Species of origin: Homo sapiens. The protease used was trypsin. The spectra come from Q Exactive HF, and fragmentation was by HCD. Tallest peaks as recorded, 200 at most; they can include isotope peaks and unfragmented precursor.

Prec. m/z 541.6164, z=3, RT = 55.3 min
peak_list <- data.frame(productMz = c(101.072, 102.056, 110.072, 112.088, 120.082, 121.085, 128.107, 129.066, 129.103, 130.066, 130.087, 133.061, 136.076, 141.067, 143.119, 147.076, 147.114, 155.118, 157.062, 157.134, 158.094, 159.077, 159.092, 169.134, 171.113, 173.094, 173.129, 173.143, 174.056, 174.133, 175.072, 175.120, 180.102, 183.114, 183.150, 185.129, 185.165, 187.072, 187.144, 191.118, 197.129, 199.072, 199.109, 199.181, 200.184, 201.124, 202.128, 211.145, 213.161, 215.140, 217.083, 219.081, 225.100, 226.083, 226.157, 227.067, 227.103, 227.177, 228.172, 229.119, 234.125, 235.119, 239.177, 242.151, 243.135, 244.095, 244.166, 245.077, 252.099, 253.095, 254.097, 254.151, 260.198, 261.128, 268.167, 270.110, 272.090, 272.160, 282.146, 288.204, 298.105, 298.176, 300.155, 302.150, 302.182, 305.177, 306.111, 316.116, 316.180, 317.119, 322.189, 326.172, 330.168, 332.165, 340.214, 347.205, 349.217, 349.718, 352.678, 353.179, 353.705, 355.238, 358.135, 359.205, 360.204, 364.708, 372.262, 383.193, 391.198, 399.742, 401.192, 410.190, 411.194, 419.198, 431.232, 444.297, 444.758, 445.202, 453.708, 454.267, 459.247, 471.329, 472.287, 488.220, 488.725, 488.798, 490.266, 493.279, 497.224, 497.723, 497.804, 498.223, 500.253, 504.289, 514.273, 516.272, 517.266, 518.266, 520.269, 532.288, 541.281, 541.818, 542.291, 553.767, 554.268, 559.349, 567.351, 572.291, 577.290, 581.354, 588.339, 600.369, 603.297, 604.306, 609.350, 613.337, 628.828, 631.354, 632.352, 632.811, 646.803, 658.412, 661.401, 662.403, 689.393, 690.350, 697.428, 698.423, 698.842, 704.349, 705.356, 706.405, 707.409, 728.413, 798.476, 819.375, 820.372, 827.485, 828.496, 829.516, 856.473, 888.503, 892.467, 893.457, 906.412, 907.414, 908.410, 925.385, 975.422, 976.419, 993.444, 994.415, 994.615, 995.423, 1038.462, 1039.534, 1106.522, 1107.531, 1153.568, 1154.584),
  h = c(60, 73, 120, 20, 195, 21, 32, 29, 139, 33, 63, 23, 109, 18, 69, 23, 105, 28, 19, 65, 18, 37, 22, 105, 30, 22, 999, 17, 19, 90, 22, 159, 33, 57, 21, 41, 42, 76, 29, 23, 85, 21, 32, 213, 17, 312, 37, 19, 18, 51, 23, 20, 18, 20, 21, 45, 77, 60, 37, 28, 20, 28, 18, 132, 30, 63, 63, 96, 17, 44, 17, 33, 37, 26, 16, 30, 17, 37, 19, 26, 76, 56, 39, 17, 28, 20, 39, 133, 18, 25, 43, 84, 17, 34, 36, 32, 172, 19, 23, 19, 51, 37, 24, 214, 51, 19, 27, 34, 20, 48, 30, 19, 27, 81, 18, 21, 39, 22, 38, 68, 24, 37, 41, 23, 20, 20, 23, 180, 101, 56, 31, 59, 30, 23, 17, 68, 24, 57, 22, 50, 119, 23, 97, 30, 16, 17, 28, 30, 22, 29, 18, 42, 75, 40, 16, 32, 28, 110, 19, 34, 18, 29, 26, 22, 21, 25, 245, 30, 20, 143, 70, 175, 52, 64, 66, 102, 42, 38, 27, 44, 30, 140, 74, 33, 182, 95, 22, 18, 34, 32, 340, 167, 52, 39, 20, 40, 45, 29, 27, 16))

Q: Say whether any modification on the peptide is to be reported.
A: Modifications to report: none.

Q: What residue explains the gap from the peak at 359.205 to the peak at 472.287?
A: With a residue mass of 113.084, leucine or isoleucine (L/I) matches the gap of 113.082.

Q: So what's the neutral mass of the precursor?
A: 1621.827 Da, where the mass equals 3 times (m/z − 1.00728).

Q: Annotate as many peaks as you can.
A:
101.072  imm. Q
102.056  imm. E
110.072  imm. H
112.088  imm. R-NH3
120.082  imm. F
121.085  imm. F M+1
158.094  y1-NH3
175.120  y1
180.102  y3²⁺
199.181  a2
200.184  a2 M+1
227.177  b2
305.177  y5²⁺
353.705  y6²⁺
359.205  y3
472.287  y4
520.269  y9²⁺
577.290  y10²⁺
609.350  y5
698.842  y12²⁺
706.405  y6
707.409  y6 M+1
892.467  y8
1039.534  y9
1153.568  y10

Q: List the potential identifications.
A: ILDQNFGEPHIPSR (very strong, 99%)
Likely interfering peptide: SLEDALSSDTSGHFR, charge 3, m/z 541.26; its peaks: b2 201.124, y2 322.189, b3 330.168, y3 459.247, y4 516.272, y6 704.349, y7 819.375, y8 906.412, y9 993.444, y10 1106.522